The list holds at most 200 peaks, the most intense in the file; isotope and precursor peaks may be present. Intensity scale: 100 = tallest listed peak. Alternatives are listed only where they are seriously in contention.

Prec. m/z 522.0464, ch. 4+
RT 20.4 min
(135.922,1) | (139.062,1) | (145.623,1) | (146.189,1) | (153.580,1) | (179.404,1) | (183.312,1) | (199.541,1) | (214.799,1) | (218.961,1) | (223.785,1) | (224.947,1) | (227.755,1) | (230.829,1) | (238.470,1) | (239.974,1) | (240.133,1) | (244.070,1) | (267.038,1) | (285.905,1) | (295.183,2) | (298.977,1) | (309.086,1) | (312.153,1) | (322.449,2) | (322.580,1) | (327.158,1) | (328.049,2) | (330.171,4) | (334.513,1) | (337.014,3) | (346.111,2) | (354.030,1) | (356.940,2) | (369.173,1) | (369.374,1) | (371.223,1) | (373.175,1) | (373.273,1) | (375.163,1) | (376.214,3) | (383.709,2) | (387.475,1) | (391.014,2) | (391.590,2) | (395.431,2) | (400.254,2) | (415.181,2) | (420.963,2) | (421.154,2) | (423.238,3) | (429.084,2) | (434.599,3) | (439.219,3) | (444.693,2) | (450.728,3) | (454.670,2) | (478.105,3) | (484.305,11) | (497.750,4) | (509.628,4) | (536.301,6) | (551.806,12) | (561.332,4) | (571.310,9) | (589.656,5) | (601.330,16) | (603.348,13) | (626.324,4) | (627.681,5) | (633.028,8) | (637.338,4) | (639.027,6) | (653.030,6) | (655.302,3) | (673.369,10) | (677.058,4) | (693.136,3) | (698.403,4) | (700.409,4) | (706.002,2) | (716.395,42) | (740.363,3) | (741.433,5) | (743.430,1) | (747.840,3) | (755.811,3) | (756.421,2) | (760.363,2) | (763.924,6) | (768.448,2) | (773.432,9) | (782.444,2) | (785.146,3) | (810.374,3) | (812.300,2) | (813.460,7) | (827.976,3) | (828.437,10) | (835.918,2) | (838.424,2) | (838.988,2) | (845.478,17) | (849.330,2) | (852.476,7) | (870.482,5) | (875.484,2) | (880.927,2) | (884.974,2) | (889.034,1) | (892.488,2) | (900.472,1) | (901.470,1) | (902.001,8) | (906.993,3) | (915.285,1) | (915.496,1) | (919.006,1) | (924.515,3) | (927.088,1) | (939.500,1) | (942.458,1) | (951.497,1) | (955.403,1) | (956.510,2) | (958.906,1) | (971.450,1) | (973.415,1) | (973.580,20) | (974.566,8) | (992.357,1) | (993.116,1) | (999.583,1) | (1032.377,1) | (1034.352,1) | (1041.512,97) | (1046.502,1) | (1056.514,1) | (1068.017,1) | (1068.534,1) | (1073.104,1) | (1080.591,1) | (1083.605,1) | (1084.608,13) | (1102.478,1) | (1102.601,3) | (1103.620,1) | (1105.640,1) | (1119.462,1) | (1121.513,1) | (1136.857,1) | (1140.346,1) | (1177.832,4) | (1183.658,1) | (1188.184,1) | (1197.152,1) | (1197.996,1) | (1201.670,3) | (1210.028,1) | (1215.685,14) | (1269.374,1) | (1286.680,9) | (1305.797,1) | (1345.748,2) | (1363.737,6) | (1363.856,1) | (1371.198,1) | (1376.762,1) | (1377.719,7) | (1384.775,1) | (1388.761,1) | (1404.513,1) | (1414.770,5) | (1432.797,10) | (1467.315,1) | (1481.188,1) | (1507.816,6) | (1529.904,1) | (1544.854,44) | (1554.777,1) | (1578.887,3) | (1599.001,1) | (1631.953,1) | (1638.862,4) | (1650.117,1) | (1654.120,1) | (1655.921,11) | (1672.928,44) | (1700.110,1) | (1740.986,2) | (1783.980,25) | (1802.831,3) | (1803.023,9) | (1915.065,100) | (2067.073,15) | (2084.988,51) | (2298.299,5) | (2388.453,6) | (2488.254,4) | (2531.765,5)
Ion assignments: 371.223 b7²⁺; 376.214 y3; 423.238 y7²⁺; 484.305 ILEK internal; 551.806 y9²⁺; 601.330 y15³⁺; 603.348 y5; 639.027 y16³⁺; 716.395 y12²⁺; 741.433 b7; 763.924 y13-H2O²⁺; 827.976 y14-H2O²⁺; 828.437 y7-NH3; 845.478 y7; 852.476 b8-H2O; 870.482 b8; 892.488 y15-H2O²⁺; 901.470 y15²⁺; 973.580 y8; 1084.608 y9-H2O; 1102.601 y9; 1103.620 y9 13C; 1215.685 y10; 1544.854 y13; 1655.921 y14-NH3; 1672.928 y14; 1783.980 y15-H2O; 1915.065 y16
Top hit: GILEKISEIEKEIARTQK, probability 99%
Mods: none | Explained intensity: 46% | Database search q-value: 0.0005 | Protein: Developmentally-regulated GTP-binding protein 2 (Drg2, A6HF46) | Stretches of unproven order: G1-I2, E12-I13, A14-R15, T16-K18

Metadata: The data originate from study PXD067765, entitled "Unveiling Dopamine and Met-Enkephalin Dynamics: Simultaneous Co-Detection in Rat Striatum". The sample derives from Rattus norvegicus. Fast-scan cyclic voltammetry at carbon microelectrodes was used to co-detect dopamine and met-enkephalin release in rat striatal slices under electrical stimulation of varying parameters. Peptides released from slices were captured on C18 microbeads and analysed by mass spectrometry to validate the enkephalin signals. Sample conditions: material: striatal slice releasate; extract: C18 microbead capture. Protease: none. Data acquired on timsTOF Pro 2.